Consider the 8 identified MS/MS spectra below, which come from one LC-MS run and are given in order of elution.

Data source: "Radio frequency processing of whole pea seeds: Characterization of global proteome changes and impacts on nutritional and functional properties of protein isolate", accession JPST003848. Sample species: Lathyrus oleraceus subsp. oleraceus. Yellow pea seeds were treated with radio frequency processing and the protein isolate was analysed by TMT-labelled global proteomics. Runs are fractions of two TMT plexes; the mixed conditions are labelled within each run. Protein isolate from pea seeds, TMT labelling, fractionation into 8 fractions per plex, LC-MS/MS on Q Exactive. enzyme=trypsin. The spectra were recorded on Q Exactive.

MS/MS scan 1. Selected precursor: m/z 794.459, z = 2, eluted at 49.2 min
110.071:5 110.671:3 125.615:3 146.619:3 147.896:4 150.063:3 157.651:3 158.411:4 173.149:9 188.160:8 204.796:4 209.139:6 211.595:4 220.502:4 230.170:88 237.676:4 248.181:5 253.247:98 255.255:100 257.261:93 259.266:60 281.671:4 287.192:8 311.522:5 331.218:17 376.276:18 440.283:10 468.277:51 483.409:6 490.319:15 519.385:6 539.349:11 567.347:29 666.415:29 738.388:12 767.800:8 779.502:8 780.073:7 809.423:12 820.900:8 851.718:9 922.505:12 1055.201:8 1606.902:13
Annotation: cleaved tag (230.170); b2 (468.277); b3 (567.347); b4 (666.415); y1 (376.276); b1 (331.218); y2 (490.319); y4 (738.388); y6 (922.505); y5 (809.423); a3 (539.349); a2 (440.283); b5 (779.502); H immonium (110.071)
Call: [+229.1629]-THVVLAC[+45.9877]VNK[+229.1629]
Probability correct: 90%

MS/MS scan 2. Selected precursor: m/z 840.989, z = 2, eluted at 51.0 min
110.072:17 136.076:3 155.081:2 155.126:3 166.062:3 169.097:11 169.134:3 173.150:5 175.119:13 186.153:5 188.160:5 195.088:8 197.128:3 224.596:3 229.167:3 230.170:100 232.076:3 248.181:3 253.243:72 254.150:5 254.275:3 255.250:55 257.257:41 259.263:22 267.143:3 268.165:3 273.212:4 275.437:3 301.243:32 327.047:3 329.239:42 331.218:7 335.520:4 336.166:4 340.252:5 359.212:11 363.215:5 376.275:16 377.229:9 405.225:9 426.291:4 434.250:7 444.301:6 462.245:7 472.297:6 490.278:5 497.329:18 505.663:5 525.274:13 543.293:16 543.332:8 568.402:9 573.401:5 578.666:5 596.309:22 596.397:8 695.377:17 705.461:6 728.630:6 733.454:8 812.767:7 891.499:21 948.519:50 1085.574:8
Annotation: cleaved tag (230.170); y7 (948.519); b1 (329.239); a1 (301.243); y3 (596.309); y6 (891.499); b3 (497.329); H immonium (110.072); y4 (695.377); y8(2+) (543.293); y1 (376.275); y2 (525.274); a4 (568.402); int(PAVH) (405.225); b4 (596.397); b9(2+) (543.332); b5 (733.454); y8 (1085.574); int(PAVHG) (462.245); a5 (705.461); int(GPV) (254.150); b2 (426.291); int(PAV) (268.165)
Call: [+229.1629]-VPAVHGPVVAC[+45.9877]K[+229.1629]
Probability correct: 90%

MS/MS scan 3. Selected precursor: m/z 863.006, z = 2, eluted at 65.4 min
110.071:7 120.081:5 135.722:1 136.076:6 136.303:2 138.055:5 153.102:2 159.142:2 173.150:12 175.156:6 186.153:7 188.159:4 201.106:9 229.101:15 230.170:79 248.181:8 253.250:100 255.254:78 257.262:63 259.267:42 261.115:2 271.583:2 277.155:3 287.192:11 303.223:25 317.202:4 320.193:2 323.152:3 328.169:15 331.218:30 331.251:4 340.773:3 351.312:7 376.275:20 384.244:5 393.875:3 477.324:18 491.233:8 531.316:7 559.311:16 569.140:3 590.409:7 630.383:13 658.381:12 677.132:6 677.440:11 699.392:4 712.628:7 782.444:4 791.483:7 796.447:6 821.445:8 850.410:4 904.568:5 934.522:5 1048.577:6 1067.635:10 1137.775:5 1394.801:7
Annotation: cleaved tag (230.170); b1 (331.218); a1 (303.223); y1 (376.275); y2 (477.324); b3 (559.311); int(PMV) (328.169); a4 (630.383); b4 (658.381); y4 (677.440); y7 (1067.635); b5 (821.445); int(PMVY) (491.233); y5 (791.483); a3 (531.316); y10 (1394.801); y3 (590.409); b7 (1048.577); Y immonium (136.076); y6 (904.568); b6 (934.522)
Call: [+229.1629]-TPMVYLNSITK[+229.1629]
Probability correct: 99%

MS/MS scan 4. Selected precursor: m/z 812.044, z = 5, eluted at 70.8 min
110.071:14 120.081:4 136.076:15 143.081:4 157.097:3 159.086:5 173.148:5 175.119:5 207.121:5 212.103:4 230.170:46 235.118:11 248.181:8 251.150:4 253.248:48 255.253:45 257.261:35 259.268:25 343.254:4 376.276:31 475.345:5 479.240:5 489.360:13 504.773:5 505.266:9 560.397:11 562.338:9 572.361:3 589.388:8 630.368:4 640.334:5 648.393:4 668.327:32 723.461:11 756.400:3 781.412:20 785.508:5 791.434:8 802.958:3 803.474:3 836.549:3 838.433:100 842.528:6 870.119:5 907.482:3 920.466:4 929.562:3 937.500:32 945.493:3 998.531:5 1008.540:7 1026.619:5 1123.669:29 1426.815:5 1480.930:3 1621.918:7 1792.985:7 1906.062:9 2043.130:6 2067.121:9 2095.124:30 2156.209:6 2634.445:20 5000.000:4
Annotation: b6 (838.433); cleaved tag (230.170); b4 (668.327); b7 (937.500); y1 (376.276); y9 (1123.669); y19 (2634.445); b5 (781.412); Y immonium (136.076); H immonium (110.071); int(PH) (235.118); b3 (505.266); y13 (1906.062); y9(2+) (562.338); y3 (589.388); b8 (1008.540); y12 (1792.985); y6 (842.528); y14 (2043.130); y15 (2156.209); y2 (475.345); int(PPHF) (479.240); y5 (785.508); a4 (640.334); y8 (1026.619); F immonium (120.081); int(IH) (251.150); int(AA) (143.081); int(NP) (212.103); y3-NH3 (572.361); int(GV) (157.097); y10 (1480.930); y7 (929.562)
Call: [+229.1629]-MGSYLGVAAASANPPHFIHLC[+45.9877]YK[+229.1629]PPSGPVNVK[+229.1629]
Probability correct: 90%

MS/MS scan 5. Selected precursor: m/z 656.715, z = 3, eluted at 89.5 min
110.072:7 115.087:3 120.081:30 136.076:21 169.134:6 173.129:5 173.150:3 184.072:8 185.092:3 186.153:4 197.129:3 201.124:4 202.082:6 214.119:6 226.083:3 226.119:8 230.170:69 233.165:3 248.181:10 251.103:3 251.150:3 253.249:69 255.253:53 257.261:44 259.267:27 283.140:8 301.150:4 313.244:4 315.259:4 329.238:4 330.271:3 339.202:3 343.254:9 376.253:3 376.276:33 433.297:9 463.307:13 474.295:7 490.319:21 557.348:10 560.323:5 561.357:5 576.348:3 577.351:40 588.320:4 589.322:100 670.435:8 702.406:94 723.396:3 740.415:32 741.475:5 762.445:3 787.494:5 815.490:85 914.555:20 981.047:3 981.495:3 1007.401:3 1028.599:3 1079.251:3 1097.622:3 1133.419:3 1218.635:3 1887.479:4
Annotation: b3 (589.322); b4 (702.406); b5 (815.490); cleaved tag (230.170); y3 (577.351); y1 (376.276); y4 (740.415); y2 (490.319); Y immonium (136.076); b6 (914.555); b1 (343.254); int(VNS-H2O) (283.140); int(NS-H2O) (184.072); b2 (474.295); int(NS) (202.082); int(VN) (214.119); a5 (787.494); int(SL-CO) (173.129); y3-NH3 (560.323); int(VNS) (301.150); a1 (315.259); int(SL) (201.124); b8-H2O (1097.622); b7 (1028.599); int(YS) (251.103)
Call: [+229.1629]-LMDLIVNSLYSNK[+229.1629]
Probability correct: 99%

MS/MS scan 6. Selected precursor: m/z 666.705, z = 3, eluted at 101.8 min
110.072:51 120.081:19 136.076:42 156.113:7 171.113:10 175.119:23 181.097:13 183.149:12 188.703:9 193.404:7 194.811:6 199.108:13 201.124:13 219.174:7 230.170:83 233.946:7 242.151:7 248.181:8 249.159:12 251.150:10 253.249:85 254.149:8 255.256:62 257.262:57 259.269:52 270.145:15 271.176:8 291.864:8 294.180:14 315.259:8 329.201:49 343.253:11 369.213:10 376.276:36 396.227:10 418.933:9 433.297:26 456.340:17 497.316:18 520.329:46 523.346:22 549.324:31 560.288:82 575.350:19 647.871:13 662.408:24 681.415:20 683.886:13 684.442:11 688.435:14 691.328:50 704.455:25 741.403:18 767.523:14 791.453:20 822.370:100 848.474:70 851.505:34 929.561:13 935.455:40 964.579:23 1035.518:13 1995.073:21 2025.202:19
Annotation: b5 (822.370); cleaved tag (230.170); b3 (560.288); b4 (691.328); Y immonium (136.076); b6 (935.455); y7 (851.505); y1 (175.119); y8 (964.579); y5 (575.350); y6 (688.435); y2-NH3 (271.176)
Call: [+229.1629]-TNDMMLVIYLSSLIR
Probability correct: 99%

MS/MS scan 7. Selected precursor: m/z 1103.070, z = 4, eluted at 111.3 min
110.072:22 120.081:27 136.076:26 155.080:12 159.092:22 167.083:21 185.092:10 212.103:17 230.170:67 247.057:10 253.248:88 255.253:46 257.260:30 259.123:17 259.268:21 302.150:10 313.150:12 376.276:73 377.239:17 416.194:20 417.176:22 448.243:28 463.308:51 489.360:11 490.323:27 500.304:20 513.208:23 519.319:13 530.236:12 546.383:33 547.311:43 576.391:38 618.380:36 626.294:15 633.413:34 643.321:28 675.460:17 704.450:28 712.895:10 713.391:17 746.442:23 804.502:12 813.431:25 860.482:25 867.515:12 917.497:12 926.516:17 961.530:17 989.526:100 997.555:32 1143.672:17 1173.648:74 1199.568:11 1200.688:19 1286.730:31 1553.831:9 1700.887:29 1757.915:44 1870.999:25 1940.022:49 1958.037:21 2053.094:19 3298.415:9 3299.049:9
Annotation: y1 (376.276); cleaved tag (230.170); y2 (463.308); b17-H2O (1940.022); b15 (1757.915); b3 (547.311); y3 (576.391); b14 (1700.887); b2 (448.243); F immonium (120.081); b16 (1870.999); W immonium (159.092); H immonium (110.072); b17 (1958.037); b18-H2O (2053.094); b10 (1200.688); y4 (675.460); b9 (1143.672); b12(2+) iso1 (713.391); a3 (519.319); y5 (804.502); int(PNT) (313.150); b7 (917.497); y8 (1199.568); b12(2+) (712.895); b13-H2O (1553.831)
Call: [+229.1629]-MSVPVSSIIGHSFEGLSLWTLNPNTSLLDC[+45.9877]MEVLSK[+229.1629]
Probability correct: 90%

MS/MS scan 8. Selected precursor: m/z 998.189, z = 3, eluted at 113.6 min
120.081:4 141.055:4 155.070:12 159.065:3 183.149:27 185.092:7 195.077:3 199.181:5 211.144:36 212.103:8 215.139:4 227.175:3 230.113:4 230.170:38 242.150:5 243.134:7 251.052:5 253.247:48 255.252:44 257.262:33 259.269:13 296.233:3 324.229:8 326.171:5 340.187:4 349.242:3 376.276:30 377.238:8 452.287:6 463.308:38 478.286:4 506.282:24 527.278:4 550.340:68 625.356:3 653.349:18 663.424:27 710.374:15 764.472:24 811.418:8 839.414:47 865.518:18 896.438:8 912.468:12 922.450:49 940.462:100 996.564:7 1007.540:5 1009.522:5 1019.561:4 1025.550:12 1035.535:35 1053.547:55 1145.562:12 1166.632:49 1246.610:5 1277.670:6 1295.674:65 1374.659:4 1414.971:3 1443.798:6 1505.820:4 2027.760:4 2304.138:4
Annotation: b6 (940.462); y3 (550.340); b9 (1295.674); b7 (1053.547); b6-H2O (922.450); b8 (1166.632); b5 (839.414); cleaved tag (230.170); y2 (463.308); int(PL) (211.144); b7-H2O (1035.535); y1 (376.276); int(PL-CO) (183.149); y4 (663.424); y5 (764.472); b2 (506.282); y6 (865.518); b3 (653.349); b4 (710.374); a7 (1025.550); a6 (912.468); y8 (1145.562); int(QT-H2O) (212.103); a5 (811.418); b1 (377.238); int(PLI) (324.229); int(LE) (243.134); y7 (996.564); b9-H2O (1277.670); int(PLIQ) (452.287); int(TC[+45.9877]) (251.052); int(IL-CO) (199.181); y9 (1246.610); int(IQ) (242.150); b11 (1505.820); y10 (1374.659); int(TI) (215.139); int(LEP) (340.187); int(QT) (230.113); F immonium (120.081); a2 (478.286); a3 (625.356); a1 (349.242); int(IL) (227.175)
Call: [+229.1629]-FEFGETILEPLIQTC[+45.9877]MTTLSSK[+229.1629]
Probability correct: 90%